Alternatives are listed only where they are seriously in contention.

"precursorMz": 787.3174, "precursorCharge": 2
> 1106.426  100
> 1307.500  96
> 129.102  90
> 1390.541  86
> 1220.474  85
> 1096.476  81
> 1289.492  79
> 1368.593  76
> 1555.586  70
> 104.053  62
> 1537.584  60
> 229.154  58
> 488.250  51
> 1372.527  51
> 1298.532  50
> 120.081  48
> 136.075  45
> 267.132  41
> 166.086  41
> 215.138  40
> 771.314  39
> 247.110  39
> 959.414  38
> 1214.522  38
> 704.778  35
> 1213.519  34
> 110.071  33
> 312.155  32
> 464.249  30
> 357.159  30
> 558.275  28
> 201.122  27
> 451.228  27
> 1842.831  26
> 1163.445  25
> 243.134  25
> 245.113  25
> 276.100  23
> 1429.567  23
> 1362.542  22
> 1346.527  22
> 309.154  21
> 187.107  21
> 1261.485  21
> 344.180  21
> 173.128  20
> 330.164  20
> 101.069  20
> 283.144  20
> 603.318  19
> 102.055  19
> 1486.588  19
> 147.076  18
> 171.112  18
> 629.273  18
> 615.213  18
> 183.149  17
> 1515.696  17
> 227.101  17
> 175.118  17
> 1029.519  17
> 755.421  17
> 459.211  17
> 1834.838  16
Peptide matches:
1. SGMSDHRYGDGGSTF (99%)
PTMs: none; Bond coverage: 11 of 14; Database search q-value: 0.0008; Protein match: Heterogeneous nuclear ribonucleoprotein H (Hnrnph1, O35737); Location: 269-283; Species: Mus musculus; Stretches of unproven order: S4-D5, Y8-D10
Interpreted peaks: 166.086 y1, 267.132 y2, 959.414 y9, 1096.476 y10, 1298.532 y12, 1429.567 y13, 1486.588 y14, 276.100 b3, 615.213 b6, 771.314 b7, 1106.426 b10, 1163.445 b11, 1220.474 b12, 1307.500 b13, 704.778 b14(2+), 1289.492 b13-18, 1390.541 b14-18, 104.053 imm M, 110.071 imm H, 120.081 imm F, 136.075 imm Y

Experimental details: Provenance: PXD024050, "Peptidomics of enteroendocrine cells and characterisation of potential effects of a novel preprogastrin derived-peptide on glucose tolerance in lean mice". This one is from Mus musculus. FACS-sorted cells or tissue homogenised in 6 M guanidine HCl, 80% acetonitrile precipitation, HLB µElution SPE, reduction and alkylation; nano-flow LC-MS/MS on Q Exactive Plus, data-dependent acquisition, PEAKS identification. Sample preparation did not include digestion with a protease.